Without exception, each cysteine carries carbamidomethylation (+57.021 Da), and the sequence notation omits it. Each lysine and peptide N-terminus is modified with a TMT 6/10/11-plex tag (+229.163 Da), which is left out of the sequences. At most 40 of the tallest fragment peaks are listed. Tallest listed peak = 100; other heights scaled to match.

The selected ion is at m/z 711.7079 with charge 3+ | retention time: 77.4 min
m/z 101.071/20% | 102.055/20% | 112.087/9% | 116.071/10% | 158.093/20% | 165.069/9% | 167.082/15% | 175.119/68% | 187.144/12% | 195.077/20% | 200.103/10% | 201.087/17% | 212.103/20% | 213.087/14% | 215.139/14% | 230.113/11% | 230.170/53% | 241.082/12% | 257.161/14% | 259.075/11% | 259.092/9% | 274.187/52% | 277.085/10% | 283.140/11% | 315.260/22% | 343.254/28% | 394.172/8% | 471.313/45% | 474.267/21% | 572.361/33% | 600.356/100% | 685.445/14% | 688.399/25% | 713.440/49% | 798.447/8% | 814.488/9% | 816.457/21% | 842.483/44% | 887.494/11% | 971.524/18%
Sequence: IQEIEEM(+15.99)QAQTIAEVR (99%)
Molecular formula: C87[13C]4H154N23[15N]O32S | Monoisotopic mass: 2132.0986 Da | Matched intensity: 90% | From protein: Nuclear autoantigenic sperm protein homolog (Nasp, Q9I7K6) | Organism: Drosophila melanogaster | Stretches of unproven order: M7-Q8, T11-I12, A13-E14
Identified fragments: y1 175.119 | y2 274.187 | y4 474.267 | y6 688.399 | y7 816.457 | y8 887.494 | b1 343.254 | b2 471.313 | b3 600.356 | b4 713.440 | b5 842.483 | b6 971.524 | y1-NH3 158.093 | y2-NH3 257.161 | y7-H2O 798.447 | a1 315.260 | a3 572.361 | a4 685.445 | a5 814.488 | internal TI-CO 187.144 | internal QA 200.103 | internal AE 201.087 | internal QT-H2O 212.103 | internal TI 215.139 | internal QT 230.113 | internal EE-H2O 241.082 | internal EM(+15.99)-H2O 259.075 | internal EE 259.092 | internal EM(+15.99) 277.085 | Q immonium 101.071 | E immonium 102.055 | R-NH3 immonium 112.087 | whole tag 230.170

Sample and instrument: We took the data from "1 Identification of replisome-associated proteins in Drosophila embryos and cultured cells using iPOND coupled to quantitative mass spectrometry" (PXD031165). The sample comes from Drosophila melanogaster. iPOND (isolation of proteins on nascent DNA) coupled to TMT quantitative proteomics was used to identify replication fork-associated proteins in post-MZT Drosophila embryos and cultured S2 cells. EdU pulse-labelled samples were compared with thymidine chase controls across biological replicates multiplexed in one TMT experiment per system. Sample conditions: material: whole embryos; time: 3-5 h after egg laying (post-MZT); extract: iPOND streptavidin pull-down of EdU-labelled nascent chromatin; multiplexed conditions: EdU pulse and thymidine chase replicates. The protease here was trypsin. The spectra were recorded with HCD fragmentation.